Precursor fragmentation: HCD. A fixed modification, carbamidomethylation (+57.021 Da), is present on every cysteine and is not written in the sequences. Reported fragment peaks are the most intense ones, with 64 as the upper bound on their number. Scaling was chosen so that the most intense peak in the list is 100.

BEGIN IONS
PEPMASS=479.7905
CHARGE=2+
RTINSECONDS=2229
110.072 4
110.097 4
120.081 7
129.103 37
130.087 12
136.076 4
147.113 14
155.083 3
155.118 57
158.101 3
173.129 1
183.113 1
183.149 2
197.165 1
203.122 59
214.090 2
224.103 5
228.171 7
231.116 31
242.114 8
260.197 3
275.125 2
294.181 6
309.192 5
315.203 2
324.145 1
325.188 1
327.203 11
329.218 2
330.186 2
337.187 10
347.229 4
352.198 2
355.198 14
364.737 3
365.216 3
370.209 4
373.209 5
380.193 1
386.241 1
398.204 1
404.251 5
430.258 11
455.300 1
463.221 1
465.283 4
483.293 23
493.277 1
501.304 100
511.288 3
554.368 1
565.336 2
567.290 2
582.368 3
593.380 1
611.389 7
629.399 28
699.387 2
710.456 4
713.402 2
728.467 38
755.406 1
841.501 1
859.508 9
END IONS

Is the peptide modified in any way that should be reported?
No, nothing to report.

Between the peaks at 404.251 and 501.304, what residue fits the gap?
The step is 97.053; proline (P) has residue mass 97.053 and matches it.

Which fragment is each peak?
{"y1": 147.113, "y2": 260.197, "y3": 347.229, "y4": 404.251, "y5": 501.304, "y6": 629.399, "y6++": 315.203, "y7": 728.467, "y7++": 364.737, "y8": 859.508, "y8++": 430.258, "b2": 231.116, "b3": 330.186, "b7": 699.387, "y1-H2O": 129.103, "y1-NH3": 130.087, "y3-H2O": 329.218, "y4-H2O": 386.241, "y5-H2O": 483.293, "y6-H2O": 611.389, "y7-H2O": 710.456, "y8-H2O": 841.501, "a2": 203.122, "int. PG": 155.083, "int. PGS-H2O": 224.103, "int. VK": 228.171, "int. PGS": 242.114, "int. PGSI": 355.198, "int. KPGS": 370.209}

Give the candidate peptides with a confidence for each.
VMVKPGSIK
Conf.: very high
Competing matches: none found

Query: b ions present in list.
b2, b3 and b7.